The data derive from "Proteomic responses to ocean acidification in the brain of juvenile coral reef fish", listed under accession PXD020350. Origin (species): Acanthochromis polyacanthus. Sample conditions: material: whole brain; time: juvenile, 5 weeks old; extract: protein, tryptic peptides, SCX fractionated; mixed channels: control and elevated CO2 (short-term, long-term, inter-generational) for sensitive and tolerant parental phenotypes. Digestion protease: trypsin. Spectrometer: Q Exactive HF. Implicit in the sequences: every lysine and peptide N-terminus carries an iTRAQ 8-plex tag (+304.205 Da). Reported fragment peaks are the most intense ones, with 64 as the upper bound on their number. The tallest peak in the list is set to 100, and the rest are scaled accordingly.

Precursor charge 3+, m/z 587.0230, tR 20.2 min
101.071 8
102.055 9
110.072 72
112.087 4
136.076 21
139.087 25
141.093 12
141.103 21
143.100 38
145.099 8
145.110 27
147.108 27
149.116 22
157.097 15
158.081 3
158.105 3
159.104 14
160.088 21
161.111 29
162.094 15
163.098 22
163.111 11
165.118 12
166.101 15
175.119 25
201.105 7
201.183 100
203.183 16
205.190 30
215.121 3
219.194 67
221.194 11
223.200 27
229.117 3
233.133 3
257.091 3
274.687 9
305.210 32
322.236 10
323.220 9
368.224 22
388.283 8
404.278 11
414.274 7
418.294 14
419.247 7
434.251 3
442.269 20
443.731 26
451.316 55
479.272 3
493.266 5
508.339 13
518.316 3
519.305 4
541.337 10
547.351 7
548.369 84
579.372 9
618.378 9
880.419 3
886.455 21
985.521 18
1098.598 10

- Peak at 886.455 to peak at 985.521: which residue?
  For a gap of 99.066, the match is valine (V), with residue mass 99.068.

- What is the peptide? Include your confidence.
  HVETDVLIPK (prob. 99%)

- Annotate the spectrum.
  102.055 = imm. E | 110.072 = imm. H | 274.687 = y2 2+ | 305.210 = cleaved tag | 414.274 = a1 | 442.269 = b1 | 443.731 = b5 2+ | 451.316 = y1 | 493.266 = b6 2+ | 541.337 = b2 | 548.369 = y2 | 886.455 = b5 | 985.521 = b6 | 1098.598 = b7